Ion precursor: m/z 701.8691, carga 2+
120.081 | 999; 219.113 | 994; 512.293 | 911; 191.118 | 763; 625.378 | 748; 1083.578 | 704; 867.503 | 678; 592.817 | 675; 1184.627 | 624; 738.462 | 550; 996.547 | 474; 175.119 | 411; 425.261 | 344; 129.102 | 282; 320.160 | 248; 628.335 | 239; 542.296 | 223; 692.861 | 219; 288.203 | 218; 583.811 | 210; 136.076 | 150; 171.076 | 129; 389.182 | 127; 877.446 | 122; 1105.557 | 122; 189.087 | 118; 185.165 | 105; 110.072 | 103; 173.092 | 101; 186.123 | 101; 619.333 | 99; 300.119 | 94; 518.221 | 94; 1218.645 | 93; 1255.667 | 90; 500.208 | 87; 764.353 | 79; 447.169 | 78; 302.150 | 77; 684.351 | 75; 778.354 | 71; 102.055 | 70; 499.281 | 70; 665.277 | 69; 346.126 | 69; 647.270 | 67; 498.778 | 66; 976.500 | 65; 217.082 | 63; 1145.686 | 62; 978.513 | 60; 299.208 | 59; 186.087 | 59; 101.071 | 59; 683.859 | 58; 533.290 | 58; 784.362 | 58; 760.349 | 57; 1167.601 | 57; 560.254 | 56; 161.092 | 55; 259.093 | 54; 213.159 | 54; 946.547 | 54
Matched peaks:
  175.119 y1
  288.203 y2
  425.261 y3
  512.293 y4
  625.378 y5
  738.462 y6
  867.503 y7
  996.547 y8
  498.778 y8^2+
  1083.578 y9
  542.296 y9^2+
  1184.627 y10
  592.817 y10^2+
  1255.667 y11
  628.335 y11^2+
  219.113 b2
  320.160 b3
  665.277 b6
  778.354 b7
  533.290 y9-18^2+
  1167.601 y10-17
  583.811 y10-18^2+
  619.333 y11-18^2+
  302.150 b3-18
  389.182 b4-18
  518.221 b5-18
  647.270 b6-18
  760.349 b7-18
  191.118 a2
  692.861 prec-18^2+
  161.092 internal-TS-28
  171.076 internal-TS-18
  173.092 internal-AT
  189.087 internal-TS
  217.082 internal-SE
  259.093 internal-EE
  346.126 internal-SEE
  447.169 internal-TSEE
  102.055 imm(E)
  110.072 imm(H)
  120.081 imm(F)
  499.281 y8^2+ M+1
Sequence: FATSEELLSHLR (confidence 0.99)
Formula: C62H99N17O20; Error: -1.1 ppm; Backbone bonds with an ion: 11 of 11

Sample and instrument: Species of origin: Homo sapiens. Conditions of this sample: strain: HEK293T; medium: DMEM with 10% fetal calf serum and 2 mM glutamine; method: Q Exactive, HCD, label-free. Digested with trypsin. Ion dissociation was performed by HCD.